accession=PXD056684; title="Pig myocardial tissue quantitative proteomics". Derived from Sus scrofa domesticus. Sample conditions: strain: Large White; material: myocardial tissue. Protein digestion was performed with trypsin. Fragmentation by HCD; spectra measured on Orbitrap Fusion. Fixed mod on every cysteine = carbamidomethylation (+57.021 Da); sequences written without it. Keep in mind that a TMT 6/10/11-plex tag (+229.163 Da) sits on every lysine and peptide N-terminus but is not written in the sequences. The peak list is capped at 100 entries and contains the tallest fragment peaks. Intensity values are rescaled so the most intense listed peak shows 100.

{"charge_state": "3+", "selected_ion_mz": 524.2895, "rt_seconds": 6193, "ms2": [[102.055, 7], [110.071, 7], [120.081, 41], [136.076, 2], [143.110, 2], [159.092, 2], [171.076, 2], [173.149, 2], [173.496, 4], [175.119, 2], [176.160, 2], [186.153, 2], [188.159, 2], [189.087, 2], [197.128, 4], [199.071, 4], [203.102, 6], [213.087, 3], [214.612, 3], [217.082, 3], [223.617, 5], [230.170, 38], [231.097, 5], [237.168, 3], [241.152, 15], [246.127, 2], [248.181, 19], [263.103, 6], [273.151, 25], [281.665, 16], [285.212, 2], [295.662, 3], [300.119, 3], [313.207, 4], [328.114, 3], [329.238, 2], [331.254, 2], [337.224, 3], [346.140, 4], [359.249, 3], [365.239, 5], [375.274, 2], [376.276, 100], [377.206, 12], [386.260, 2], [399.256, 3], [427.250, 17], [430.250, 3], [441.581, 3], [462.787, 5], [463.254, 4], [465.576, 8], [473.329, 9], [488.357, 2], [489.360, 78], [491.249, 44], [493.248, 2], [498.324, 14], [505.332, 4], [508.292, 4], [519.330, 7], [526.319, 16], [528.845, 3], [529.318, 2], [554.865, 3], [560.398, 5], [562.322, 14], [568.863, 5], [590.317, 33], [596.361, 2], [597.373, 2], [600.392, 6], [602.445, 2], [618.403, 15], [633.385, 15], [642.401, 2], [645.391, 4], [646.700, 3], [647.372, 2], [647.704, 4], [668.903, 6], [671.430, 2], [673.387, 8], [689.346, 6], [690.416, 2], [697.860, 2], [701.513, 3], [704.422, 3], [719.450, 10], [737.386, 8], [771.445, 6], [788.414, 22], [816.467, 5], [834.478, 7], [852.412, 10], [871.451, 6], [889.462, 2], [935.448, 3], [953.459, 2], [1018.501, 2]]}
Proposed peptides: {"M[Oxidation]NVFDTELK": 0.99}
Mods: oxidation on M1 | Elemental formula: C64[13C]8H117N13[15N]2O21S | Precursor mass error: -0.7 ppm | Intensity explained: 64% | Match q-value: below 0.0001 | Measured neutral mass: 1569.847 Da
What each peak is: 376.276 -> y1, 489.360 -> y2, 491.249 -> b2, 120.081 -> F immonium, 230.170 -> cleaved tag, 590.317 -> b3, 788.414 -> b5-CH4SO, 427.250 -> b2-CH4SO, 526.319 -> b3-CH4SO, 618.403 -> y3, 562.322 -> a3, 377.206 -> b1, 852.412 -> b5, 719.450 -> y4, 673.387 -> b4-CH4SO, 737.386 -> b4, 102.055 -> E immonium, 834.478 -> y5, 263.103 -> int. FD, 203.102 -> int. TE-CO, 600.392 -> y3-H2O, 231.097 -> int. TE, 816.467 -> y5-H2O, 199.071 -> int. DT-H2O, 463.254 -> a2, 217.082 -> int. DT, 935.448 -> b6-H2O, 359.249 -> y1-NH3, 213.087 -> int. TE-H2O, 889.462 -> b6-CH4SO, 189.087 -> int. DT-CO, 953.459 -> b6, 1018.501 -> b7-CH4SO